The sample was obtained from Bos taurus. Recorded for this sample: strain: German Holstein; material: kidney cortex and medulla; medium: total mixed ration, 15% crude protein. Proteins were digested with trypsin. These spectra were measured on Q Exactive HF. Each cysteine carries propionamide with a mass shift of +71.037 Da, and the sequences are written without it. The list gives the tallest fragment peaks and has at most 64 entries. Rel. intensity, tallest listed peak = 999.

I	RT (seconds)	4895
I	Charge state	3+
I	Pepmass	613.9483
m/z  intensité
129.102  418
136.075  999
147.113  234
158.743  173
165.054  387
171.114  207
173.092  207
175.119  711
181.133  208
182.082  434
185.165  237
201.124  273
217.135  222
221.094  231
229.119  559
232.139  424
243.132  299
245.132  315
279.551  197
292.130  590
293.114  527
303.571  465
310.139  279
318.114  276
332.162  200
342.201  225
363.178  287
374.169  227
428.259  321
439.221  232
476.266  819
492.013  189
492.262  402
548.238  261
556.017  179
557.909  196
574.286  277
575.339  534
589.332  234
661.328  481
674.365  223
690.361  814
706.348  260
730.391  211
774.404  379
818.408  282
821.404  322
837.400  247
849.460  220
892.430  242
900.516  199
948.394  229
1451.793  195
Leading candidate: LDLM[+15.9949]DAGTDAMDVLMGR [90%]; else LDLMDAGTDAM[+15.9949]DVLMGR [10%]
PTMs: oxidation on M4
Elemental formula: C74H126N20O28S3
Calculated monoisotopic mass: 1838.8213 Da
Bonds covered: 10 of 16
Source protein: Dynamin-1-like protein (DNM1L, Q2KIA5)
Taxon: Bos taurus
Measured neutral mass: 1838.823 Da
Order not shown by the fragments: L1-D2, M4-D9
Marked peaks, assuming the first:
ion	m/z
y1	175.119
a2	201.124
b2	229.119
y2	232.139
internal DAM	318.114
b3	342.201
y3	363.178
y4	476.266
y5	575.339
y6	690.361
y7	821.404
y8	892.430
b9	948.394